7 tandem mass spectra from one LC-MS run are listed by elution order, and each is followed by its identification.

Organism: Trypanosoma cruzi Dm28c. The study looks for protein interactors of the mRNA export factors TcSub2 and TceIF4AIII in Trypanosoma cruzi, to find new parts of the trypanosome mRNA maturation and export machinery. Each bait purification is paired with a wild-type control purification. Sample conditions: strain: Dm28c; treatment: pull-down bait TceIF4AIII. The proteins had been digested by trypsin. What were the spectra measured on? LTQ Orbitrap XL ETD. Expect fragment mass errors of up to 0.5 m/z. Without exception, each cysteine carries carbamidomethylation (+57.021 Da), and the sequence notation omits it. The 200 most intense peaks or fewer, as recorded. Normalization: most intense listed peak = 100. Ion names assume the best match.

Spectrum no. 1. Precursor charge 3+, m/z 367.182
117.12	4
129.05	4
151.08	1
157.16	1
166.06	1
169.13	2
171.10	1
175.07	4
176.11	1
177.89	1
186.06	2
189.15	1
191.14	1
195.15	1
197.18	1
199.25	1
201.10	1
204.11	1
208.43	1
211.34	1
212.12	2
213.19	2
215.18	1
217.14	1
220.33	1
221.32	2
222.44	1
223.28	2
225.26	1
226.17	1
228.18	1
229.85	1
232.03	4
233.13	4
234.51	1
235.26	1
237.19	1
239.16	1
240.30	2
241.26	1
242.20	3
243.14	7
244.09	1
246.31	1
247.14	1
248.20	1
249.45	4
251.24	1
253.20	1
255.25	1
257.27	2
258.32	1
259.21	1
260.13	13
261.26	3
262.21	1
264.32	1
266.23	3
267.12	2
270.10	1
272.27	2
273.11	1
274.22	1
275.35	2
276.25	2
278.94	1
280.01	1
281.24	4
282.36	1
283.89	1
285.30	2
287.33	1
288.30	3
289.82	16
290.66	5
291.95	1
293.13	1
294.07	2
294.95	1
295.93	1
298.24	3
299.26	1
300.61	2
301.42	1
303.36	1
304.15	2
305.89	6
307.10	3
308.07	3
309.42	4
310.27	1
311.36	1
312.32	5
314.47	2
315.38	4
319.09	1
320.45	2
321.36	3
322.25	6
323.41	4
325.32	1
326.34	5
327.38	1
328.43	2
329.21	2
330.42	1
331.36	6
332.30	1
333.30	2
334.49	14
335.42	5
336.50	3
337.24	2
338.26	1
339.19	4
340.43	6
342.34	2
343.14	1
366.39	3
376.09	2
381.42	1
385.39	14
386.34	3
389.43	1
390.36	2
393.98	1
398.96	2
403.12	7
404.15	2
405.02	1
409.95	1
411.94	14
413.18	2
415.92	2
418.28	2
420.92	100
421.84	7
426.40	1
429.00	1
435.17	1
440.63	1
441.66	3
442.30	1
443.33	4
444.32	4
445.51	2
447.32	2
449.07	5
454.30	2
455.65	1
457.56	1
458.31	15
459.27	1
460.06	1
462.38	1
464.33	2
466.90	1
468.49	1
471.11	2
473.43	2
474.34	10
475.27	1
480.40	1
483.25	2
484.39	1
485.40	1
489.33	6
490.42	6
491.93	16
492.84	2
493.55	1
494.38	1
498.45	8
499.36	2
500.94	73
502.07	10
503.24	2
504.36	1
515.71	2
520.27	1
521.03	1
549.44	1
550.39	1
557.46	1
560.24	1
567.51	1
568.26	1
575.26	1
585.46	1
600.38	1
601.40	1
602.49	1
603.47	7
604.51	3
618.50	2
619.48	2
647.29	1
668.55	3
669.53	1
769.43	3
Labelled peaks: 498.45 y4, 668.55 y6 +GL, 769.43 y7 +T, 385.39 y7++, 420.92 y8++ +A, 500.94 y9++ +C, 334.49 y9+++, 260.13 b2 +VC, 331.36 b3 +A, 489.33 b5 +TG, 411.94 y8-H2O++, 491.93 y9-H2O++, 499.36 y4 isotope, 669.53 y6 isotope
Possible sequences:
* VCATGLGHER - 0.99
Elemental formula: C44H74N16O15S

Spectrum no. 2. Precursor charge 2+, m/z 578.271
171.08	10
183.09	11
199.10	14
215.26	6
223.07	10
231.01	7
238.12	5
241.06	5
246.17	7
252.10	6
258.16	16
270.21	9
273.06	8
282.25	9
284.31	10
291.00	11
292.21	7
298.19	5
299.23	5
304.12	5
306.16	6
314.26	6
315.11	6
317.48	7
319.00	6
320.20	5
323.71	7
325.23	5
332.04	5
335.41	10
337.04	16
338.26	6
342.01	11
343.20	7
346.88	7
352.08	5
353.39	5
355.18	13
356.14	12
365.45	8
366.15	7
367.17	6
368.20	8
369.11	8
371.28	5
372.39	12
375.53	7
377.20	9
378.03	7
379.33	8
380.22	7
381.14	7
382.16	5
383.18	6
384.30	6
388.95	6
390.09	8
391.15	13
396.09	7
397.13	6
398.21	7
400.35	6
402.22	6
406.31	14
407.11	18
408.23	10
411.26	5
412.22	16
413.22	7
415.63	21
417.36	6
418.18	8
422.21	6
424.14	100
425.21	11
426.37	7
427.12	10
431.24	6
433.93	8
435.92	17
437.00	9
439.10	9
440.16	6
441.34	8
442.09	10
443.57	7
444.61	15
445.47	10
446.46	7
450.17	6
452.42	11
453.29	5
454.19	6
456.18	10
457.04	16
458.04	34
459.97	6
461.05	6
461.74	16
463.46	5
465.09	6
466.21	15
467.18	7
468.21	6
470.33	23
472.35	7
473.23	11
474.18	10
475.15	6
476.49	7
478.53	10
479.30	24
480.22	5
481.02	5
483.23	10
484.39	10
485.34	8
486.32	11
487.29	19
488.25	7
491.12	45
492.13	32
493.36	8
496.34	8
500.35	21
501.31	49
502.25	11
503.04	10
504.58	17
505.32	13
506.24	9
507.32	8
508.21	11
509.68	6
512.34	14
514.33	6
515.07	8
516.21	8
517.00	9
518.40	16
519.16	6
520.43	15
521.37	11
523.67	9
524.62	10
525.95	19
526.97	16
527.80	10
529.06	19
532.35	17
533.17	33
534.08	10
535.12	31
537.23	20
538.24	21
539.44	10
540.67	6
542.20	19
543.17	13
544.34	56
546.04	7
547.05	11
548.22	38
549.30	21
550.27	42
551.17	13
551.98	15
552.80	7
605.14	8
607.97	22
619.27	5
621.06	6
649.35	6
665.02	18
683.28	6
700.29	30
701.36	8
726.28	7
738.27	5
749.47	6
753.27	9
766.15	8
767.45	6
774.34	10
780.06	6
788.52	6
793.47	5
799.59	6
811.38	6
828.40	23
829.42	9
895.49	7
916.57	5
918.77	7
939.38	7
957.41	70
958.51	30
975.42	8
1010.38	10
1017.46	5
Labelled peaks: 390.09 y3 +ENK, 537.23 y4 +M[Oxidation], 700.29 y5 +Y, 828.40 y6 +Q, 957.41 y7 +E, 199.10 b2 +VV, 456.18 b4 +EQ, 619.27 b5 +Y, 895.49 b7 +M[Oxidation]E, 171.08 a2, 701.36 y5 isotope, 829.42 y6 isotope, 958.51 y7 isotope
Possible sequences:
* VVEQYM[Oxidation]ENK - 0.90
Elemental formula: C49H78N12O18S

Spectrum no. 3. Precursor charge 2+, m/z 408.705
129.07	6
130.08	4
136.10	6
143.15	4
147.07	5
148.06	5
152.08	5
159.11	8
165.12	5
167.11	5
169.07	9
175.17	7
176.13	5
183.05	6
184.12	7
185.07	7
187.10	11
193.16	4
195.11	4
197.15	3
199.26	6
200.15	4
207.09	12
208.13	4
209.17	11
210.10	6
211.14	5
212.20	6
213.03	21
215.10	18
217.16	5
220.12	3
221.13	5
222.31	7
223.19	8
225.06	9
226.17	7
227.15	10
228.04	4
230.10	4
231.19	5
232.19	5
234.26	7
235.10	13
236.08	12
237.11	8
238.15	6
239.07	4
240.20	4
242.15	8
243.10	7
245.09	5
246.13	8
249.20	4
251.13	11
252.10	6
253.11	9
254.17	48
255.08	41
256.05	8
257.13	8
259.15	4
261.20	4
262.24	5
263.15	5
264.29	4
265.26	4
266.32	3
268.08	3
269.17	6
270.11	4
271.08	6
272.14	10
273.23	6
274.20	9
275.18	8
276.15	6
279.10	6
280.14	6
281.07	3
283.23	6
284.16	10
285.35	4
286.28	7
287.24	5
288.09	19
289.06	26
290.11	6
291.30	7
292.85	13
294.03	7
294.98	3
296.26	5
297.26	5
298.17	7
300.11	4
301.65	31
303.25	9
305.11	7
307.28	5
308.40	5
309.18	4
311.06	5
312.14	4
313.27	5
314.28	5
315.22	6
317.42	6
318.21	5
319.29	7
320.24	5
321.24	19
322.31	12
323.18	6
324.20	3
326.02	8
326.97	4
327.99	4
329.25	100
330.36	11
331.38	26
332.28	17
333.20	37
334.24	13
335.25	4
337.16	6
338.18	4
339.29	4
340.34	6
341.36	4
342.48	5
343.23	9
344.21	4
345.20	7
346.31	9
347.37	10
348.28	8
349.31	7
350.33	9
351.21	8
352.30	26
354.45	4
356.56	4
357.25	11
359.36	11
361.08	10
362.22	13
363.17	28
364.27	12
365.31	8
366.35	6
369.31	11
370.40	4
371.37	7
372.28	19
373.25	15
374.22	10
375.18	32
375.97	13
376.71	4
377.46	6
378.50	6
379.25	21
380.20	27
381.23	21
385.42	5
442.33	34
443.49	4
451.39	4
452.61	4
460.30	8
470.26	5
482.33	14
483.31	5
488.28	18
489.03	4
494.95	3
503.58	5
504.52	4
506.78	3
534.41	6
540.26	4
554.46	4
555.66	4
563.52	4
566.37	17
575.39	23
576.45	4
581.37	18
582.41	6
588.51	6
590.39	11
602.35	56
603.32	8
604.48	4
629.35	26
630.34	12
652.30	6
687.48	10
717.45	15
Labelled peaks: 175.17 y1 +R, 232.19 y2 +G, 329.25 y3 +P, 442.33 y4 +I, 602.35 y5 +C, 301.65 y5++, 717.45 y6 +D, 215.10 b2 +VD, 375.18 b3 +C, 488.28 b4 +I, 197.15 b2-H2O, 357.25 b3-H2O, 470.26 b4-H2O, 187.10 a2, 443.49 y4 isotope, 603.32 y5 isotope
Possible sequences:
* VDCIPGR - 0.95
Elemental formula: C33H57N11O11S
Source protein: Cytochrome c oxidase subunit 2 (COXII, P98023)

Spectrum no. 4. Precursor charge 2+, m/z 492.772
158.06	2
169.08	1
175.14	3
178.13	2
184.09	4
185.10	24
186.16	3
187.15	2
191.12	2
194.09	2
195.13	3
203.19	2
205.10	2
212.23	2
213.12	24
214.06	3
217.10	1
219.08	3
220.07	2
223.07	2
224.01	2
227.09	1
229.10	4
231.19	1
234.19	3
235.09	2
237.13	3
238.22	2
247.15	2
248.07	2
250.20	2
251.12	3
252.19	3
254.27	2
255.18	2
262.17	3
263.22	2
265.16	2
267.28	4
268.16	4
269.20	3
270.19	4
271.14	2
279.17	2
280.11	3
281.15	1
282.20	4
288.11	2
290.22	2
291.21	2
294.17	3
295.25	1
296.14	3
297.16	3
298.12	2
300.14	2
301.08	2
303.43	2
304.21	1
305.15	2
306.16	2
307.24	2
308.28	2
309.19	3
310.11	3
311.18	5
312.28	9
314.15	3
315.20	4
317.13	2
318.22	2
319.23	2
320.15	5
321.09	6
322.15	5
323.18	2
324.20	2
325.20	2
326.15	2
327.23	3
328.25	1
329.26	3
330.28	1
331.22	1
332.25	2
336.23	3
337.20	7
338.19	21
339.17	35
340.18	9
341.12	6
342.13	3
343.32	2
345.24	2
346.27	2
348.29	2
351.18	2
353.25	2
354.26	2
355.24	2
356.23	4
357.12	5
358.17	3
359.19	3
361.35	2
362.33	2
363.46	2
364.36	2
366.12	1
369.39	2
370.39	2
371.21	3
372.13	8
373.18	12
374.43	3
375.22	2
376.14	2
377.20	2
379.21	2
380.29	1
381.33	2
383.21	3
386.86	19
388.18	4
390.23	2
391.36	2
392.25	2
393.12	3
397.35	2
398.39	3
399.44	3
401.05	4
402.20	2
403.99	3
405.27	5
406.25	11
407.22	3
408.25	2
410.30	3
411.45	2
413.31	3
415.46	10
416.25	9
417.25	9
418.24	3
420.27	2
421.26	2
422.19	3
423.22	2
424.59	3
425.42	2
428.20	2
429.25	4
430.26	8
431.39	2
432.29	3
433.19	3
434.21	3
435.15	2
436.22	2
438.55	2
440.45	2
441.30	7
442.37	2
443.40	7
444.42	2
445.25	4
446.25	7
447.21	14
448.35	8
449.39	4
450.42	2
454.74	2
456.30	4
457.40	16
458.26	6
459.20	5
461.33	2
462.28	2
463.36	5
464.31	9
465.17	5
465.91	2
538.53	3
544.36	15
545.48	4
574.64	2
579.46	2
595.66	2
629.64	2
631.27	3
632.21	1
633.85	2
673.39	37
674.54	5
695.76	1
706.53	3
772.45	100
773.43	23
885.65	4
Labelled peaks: 262.17 y2 +DK, 430.26 y4 +PA, 544.36 y5 +N, 673.39 y6 +E, 772.45 y7 +V, 386.86 y7++, 213.12 b2 +VL, 312.28 b3 +V, 441.30 b4 +E, 185.10 a2, 431.39 y4 isotope, 442.37 b4 isotope, 545.48 y5 isotope, 674.54 y6 isotope, 773.43 y7 isotope
Possible sequences:
* VLVENPADK - 0.99
Elemental formula: C43H73N11O15
Source protein: 60S ribosomal protein L14 (TCDM_13818, V5D9P7)

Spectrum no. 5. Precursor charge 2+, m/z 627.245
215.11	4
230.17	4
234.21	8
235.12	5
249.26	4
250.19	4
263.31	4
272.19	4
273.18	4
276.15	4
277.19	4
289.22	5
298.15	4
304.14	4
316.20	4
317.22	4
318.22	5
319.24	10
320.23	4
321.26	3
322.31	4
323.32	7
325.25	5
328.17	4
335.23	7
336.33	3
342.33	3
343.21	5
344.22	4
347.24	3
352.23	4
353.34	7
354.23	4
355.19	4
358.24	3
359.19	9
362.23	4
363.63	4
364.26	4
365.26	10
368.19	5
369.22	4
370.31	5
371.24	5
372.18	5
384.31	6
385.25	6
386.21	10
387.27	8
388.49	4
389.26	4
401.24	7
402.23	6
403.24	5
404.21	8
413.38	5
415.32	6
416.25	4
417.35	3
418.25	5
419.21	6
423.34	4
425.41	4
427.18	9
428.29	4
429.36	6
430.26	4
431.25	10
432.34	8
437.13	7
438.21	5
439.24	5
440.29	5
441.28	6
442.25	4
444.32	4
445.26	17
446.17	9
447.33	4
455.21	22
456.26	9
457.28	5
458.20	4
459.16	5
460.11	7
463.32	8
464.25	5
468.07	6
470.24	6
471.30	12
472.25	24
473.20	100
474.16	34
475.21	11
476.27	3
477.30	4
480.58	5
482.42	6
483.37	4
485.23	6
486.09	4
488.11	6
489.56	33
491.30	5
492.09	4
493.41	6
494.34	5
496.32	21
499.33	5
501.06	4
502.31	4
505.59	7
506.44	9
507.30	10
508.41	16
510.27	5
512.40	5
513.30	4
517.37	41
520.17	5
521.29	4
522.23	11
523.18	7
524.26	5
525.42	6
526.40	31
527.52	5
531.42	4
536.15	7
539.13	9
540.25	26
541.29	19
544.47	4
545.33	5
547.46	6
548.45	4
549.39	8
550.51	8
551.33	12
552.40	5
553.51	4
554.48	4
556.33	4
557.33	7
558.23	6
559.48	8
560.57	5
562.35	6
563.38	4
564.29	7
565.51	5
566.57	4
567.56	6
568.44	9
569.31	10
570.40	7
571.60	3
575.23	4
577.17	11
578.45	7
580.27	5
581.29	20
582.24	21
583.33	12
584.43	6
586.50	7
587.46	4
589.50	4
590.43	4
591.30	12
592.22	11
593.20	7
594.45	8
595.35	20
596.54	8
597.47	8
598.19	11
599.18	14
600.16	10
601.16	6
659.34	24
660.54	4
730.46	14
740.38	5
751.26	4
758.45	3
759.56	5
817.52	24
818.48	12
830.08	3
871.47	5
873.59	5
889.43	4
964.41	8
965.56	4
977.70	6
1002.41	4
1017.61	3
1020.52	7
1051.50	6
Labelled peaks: 234.21 y2 +SK, 365.26 y3 +M, 496.32 y4 +M, 659.34 y5 +Y, 730.46 y6 +A, 817.52 y7 +S, 1051.50 y9 +SM[Oxidation], 526.40 y9++, 595.35 b6, 758.45 b7 +Y, 889.43 b8 +M, 1020.52 b9 +M, 517.37 y9-H2O++, 272.19 b3-H2O, 419.21 b4-H2O, 740.38 b7-H2O, 1002.41 b9-H2O, 596.54 b6 isotope, 818.48 y7 isotope
Possible sequences:
* DSSM[Oxidation]SAYMMSK - 0.99
Elemental formula: C49H80N12O20S3

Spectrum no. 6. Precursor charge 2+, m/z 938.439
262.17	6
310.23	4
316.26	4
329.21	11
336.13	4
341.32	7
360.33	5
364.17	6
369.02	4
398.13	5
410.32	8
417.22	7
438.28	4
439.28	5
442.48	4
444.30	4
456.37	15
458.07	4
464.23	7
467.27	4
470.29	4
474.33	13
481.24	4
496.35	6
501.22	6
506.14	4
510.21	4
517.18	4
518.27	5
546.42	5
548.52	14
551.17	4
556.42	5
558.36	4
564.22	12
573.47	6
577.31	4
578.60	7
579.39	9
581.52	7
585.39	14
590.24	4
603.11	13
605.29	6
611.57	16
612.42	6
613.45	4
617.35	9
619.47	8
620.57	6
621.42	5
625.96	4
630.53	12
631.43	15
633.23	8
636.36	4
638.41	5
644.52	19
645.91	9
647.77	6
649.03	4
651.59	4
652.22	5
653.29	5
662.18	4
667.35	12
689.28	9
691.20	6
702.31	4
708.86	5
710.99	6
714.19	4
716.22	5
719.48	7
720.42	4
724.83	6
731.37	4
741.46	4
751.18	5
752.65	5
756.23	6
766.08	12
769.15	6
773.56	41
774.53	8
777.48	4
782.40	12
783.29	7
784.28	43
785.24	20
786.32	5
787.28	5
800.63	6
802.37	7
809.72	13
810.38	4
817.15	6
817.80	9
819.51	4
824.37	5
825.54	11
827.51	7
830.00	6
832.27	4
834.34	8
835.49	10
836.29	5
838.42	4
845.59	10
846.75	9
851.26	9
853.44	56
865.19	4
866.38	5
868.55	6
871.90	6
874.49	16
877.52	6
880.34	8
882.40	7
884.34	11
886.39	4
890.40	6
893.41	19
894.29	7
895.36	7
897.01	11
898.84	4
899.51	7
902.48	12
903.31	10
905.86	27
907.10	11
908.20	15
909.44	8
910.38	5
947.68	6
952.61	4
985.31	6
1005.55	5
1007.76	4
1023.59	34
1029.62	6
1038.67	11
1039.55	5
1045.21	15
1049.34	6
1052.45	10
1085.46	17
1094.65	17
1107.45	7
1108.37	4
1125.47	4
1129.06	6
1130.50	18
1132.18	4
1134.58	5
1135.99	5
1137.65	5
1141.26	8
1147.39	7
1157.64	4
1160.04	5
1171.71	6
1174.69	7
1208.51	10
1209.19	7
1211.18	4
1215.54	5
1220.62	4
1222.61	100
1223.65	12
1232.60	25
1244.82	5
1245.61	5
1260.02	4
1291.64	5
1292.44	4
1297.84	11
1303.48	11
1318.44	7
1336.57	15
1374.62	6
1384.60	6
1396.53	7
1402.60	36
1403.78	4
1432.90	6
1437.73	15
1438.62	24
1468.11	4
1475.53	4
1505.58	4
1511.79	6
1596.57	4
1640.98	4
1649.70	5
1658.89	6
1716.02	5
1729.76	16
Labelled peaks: 474.33 y4, 573.47 y5 +V, 644.52 y6 +A, 773.56 y7 +E, 1023.59 y9 +SY, 1094.65 y10 +A, 1208.51 y11 +N, 1438.62 y13 +DD, 438.28 b5, 782.40 b8 +DDN, 853.44 b9 +A, 1232.60 b12 +SYE, 1303.48 b13 +A, 1402.60 b14 +V, 1658.89 b16 +QQ, 1729.76 b17 +A, 329.21 y3-NH3, 456.37 y4-H2O, 1005.55 y9-H2O, 835.49 b9-H2O, 1085.46 b11-H2O, 1215.54 b12-NH3, 410.32 a5, 774.53 y7 isotope, 783.29 b8 isotope, 1403.78 b14 isotope
Possible sequences:
* [Gln->pyro-Glu]-QLGGVDDNASYEAVQQAK - 0.99
Elemental formula: C79H122N22O31
Source protein: Pre-mRNA-splicing factor Syf1-like N-terminal HAT-repeats domain-containing protein (TCDM_02917, V5B545)

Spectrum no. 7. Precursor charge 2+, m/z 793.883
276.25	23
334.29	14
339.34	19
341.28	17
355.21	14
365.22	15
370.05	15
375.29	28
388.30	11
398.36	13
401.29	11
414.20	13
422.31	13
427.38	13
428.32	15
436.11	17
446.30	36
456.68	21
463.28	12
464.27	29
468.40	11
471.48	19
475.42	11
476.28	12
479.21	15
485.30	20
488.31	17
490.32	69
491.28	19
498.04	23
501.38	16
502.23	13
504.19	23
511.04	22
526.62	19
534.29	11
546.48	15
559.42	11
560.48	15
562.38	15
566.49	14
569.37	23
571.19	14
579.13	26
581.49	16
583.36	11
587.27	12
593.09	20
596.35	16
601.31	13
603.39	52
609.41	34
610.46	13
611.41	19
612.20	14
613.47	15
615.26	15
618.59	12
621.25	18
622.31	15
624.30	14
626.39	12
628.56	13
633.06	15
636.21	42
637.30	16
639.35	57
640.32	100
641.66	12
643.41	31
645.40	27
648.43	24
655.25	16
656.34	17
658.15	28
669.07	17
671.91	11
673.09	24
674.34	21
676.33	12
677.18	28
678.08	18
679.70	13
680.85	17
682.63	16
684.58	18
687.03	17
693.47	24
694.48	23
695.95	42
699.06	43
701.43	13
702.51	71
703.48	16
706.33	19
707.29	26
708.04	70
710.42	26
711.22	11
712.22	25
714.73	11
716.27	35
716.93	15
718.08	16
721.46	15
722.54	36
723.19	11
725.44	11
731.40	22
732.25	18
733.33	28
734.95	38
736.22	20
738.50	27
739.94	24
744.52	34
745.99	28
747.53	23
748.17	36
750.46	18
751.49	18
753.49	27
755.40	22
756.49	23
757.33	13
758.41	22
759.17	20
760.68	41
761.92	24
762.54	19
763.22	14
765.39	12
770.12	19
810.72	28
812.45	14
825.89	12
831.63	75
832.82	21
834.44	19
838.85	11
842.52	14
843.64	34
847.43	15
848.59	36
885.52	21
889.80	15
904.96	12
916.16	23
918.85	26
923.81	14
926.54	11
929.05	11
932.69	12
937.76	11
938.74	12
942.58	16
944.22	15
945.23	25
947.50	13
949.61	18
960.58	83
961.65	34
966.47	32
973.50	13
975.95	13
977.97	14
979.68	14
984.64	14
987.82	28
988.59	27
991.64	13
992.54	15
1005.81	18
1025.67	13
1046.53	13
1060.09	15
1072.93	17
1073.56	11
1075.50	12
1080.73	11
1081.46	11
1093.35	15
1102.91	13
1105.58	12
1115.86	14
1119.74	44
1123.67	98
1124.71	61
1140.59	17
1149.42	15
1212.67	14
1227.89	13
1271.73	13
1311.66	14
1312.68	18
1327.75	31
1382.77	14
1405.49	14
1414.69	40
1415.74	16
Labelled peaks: 276.25 y2 +EK, 375.29 y3 +V, 490.32 y4 +D, 603.39 y5 +L, 702.51 y6 +V, 831.63 y7 +E, 960.58 y8 +E, 1123.67 y9 +Y, 636.21 y10++ +F, 1327.75 y11 +G, 1414.69 y12 +S, 708.04 y12++, 464.27 b5, 756.49 b7 +YE, 885.52 b8 +E, 1212.67 b11 +VLD, 1311.66 b12 +V, 446.30 b5-H2O, 609.41 b6-H2O, 966.47 b9-H2O, 491.28 y4 isotope, 610.46 b6-H2O isotope, 703.48 y6 isotope, 757.33 b7 isotope, 832.82 y7 isotope, 961.65 y8 isotope, 1124.71 y9 isotope, 1415.74 y12 isotope
Possible sequences:
* TASGFYEEVLDVEK - 0.99
Elemental formula: C71H107N15O26
Source protein: Uncharacterized protein (TCDM_04147, V5BRN5)